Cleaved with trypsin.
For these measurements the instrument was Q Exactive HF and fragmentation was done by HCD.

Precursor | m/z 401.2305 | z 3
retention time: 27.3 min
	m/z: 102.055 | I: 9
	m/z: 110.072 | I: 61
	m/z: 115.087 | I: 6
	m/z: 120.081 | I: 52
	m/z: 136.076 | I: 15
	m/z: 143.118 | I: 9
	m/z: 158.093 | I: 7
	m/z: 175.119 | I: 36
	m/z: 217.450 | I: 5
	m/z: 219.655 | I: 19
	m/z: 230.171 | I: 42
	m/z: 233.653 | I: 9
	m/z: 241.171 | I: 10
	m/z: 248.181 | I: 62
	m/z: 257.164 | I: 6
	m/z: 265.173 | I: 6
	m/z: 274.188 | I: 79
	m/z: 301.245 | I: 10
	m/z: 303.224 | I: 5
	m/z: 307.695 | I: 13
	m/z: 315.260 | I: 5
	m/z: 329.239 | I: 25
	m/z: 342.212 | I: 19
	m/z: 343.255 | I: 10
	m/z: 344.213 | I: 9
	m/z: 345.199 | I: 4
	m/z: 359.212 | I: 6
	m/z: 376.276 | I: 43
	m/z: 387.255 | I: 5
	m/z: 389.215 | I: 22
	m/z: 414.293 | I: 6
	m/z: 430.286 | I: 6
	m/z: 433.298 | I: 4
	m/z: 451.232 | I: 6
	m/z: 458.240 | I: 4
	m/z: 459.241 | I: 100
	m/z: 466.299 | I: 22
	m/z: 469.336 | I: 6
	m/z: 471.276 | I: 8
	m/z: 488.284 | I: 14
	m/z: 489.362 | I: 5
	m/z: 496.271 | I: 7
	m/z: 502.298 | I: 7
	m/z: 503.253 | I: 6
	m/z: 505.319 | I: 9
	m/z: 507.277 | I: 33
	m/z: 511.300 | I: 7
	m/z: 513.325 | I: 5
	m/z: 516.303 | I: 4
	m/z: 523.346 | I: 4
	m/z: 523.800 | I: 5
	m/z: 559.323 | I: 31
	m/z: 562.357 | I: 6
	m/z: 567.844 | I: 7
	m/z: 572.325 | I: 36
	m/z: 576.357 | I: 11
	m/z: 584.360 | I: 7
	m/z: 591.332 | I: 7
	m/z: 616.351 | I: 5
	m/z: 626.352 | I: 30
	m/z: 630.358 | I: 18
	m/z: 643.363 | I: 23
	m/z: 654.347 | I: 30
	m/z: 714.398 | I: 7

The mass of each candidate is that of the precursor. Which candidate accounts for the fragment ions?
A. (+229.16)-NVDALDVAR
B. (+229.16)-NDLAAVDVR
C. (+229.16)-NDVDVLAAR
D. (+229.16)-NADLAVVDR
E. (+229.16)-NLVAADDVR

(+229.16)-NDLAAVDVR, choice B.

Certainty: 99%
Peak annotations: 158.093 is y1-NH3 | 175.119 is y1 | 230.171 is tag ion | 257.164 is y2-NH3 | 274.188 is y2 | 344.213 is b1 | 389.215 is y3 | 459.241 is b2 | 488.284 is y4 | 559.323 is y5 | 572.325 is b3 | 630.358 is y6 | 643.363 is b4 | 714.398 is b5